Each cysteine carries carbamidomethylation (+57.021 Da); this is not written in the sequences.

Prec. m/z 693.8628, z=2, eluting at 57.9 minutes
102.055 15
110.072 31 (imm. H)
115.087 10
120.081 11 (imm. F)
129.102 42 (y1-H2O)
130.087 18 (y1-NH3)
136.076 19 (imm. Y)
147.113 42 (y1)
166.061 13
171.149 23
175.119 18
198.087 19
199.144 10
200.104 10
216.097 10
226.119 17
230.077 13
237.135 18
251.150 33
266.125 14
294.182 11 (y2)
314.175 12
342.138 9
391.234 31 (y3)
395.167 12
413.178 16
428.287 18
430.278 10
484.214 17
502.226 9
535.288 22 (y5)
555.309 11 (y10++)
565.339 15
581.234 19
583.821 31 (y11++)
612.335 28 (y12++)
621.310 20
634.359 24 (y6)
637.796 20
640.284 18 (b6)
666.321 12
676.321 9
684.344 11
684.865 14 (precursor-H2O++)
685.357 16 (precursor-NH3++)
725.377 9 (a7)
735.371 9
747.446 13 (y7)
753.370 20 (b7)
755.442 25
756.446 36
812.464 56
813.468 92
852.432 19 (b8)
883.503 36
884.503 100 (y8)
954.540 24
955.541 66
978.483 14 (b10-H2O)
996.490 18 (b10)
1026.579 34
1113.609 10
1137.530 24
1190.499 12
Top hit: YGGPQHIVGSPFK, 0.99
Chemical formula: C65H95N17O17 | Theoretical neutral mass: 1385.7092 Da | Precursor error: +1.3 ppm | Bond coverage: 10 of 12 | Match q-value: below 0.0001 | Source protein: Filamin-C (Flnc, Q8VHX6) | Neutral mass: 1385.711 Da | Order not fixed by the main ion series: P4-Q5, G9-S10
Another precursor seems to contribute: GSAGSAAAGPVEAAIR (2+, m/z 692.86): 175.119 is y1 | 216.097 is b3 | 430.278 is y4 | 502.226 is b7 | 755.442 is y7 | 812.464 is y8 | 883.503 is y9 | 954.540 is y10

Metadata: The sample material stems from Mus musculus. Experimental condition: genotype: wild type; health: healthy. Proteolysis was carried out with trypsin. Tandem mass spectra were obtained on Q Exactive HF-X by means of HCD fragmentation.